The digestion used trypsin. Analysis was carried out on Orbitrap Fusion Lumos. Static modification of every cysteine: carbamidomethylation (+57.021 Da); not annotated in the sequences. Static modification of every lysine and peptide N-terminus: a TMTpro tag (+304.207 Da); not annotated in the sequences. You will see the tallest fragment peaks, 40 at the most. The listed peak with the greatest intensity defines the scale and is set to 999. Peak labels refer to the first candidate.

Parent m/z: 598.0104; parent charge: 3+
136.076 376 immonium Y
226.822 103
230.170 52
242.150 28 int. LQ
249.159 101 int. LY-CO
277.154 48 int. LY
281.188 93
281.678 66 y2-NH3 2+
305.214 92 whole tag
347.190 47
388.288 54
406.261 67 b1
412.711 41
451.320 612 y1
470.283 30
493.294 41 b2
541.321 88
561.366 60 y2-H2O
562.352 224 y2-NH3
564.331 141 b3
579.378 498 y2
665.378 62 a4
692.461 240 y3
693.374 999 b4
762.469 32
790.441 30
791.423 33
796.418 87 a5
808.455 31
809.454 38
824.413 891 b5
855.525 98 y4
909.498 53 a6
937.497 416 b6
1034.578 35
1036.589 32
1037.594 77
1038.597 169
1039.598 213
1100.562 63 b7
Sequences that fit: {"TSAEMLYLQK": "99%"}
PTMs: only the fixed ones; Calculated mass: 1791.0098 Da; Precursor error: -0.2 ppm; Matched intensity: 81%; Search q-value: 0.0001; Measured neutral mass: 1791.009 Da; Residues the ladder does not order: none